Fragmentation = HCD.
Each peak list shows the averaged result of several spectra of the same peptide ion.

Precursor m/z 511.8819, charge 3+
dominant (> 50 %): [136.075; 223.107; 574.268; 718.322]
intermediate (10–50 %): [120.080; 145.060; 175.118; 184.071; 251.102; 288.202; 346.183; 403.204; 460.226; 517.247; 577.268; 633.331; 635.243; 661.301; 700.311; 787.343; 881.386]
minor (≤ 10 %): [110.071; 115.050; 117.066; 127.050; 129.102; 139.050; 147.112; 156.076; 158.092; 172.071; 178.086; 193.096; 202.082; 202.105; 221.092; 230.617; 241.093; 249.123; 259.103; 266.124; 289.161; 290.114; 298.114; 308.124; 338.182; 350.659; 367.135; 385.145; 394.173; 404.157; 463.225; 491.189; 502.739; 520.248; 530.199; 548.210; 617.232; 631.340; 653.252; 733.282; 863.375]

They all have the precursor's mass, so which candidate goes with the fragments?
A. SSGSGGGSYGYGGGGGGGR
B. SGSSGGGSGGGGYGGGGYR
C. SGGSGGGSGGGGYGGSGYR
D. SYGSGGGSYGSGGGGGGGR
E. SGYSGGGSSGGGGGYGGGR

Answer: D, SYGSGGGSYGSGGGGGGGR.

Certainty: firm
Fragment annotation:
115.050 → internal GG
117.066 → internal GS-CO
127.050 → internal GS-H2O
136.075 → imm Y
145.060 → internal GS
158.092 → y(1)-NH3
172.071 → internal GGG
175.118 → y(1)
184.071 → internal GSG-H2O
193.096 → internal YG-CO
202.082 → internal GSG
202.105 → y(5)^2+
221.092 → internal YG
223.107 → a(2)
230.617 → y(6)^2+
251.102 → b(2)
259.103 → internal GSGG
289.161 → y(3)
290.114 → b(3)-H2O
308.124 → b(3)
346.183 → y(4)
350.659 → y(10)-H2O^2+
403.204 → y(5)
460.226 → y(6)
491.189 → b(6)-H2O
517.247 → y(7)
548.210 → b(7)-H2O
574.268 → y(8)
635.243 → b(8)-H2O
653.252 → b(8)
661.301 → y(9)
700.311 → y(10)-H2O
718.322 → y(10)
863.375 → y(11)-H2O
881.386 → y(11)